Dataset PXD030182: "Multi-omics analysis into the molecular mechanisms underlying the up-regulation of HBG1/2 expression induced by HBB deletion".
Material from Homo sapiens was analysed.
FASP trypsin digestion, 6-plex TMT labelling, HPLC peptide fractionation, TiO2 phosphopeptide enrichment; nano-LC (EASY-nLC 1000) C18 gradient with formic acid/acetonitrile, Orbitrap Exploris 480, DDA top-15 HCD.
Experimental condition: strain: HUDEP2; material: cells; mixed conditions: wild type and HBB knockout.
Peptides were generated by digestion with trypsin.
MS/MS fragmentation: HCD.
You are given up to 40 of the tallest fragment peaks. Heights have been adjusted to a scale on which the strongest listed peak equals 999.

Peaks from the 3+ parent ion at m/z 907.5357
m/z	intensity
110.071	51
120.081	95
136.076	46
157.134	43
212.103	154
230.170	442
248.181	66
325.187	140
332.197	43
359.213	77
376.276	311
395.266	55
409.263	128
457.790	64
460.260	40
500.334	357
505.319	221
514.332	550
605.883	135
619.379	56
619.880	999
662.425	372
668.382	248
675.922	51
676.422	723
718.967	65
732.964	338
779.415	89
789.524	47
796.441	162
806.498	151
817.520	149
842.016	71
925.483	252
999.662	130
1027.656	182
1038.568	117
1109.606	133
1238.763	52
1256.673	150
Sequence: [TMT6plex]-ETK[TMT6plex]PIPNLIFAIEQYEK[TMT6plex]
How sure: 0.99
Modifications: a TMT 6/10/11-plex tag on the N-terminus, a TMT 6/10/11-plex tag on K3 and a TMT 6/10/11-plex tag on K17 | Monoisotopic mass: 2719.5769 Da | Precursor error: +3.1 ppm | Intensity explained: 83% | Source protein: Fanconi anemia group I protein (FANCI, Q9NVI1) | Observed mass: 2719.585 Da | Residues whose order the peaks leave open: P6-N7
Interpreted peaks: 376.276 = y(1) | 505.319 = y(2) | 668.382 = y(3) | 796.441 = y(4) | 925.483 = y(5) | 1038.568 = y(6) | 1109.606 = y(7) | 1256.673 = y(8) | 359.213 = b(1) | 460.260 = b(2) | 817.520 = b(3) | 409.263 = b(3)++ | 457.790 = b(4)++ | 1027.656 = b(5) | 514.332 = b(5)++ | 1238.763 = b(7) | 619.880 = b(7)++ | 676.422 = b(8)++ | 732.964 = b(9)++ | 806.498 = b(10)++ | 842.016 = b(11)++ | 779.415 = y(4)-NH3 | 789.524 = a(3) | 999.662 = a(5) | 212.103 = int(PN) | 325.187 = int(IPN) | 332.197 = int(IFA) | 120.081 = imm F | 136.076 = imm Y | 230.170 = intact tag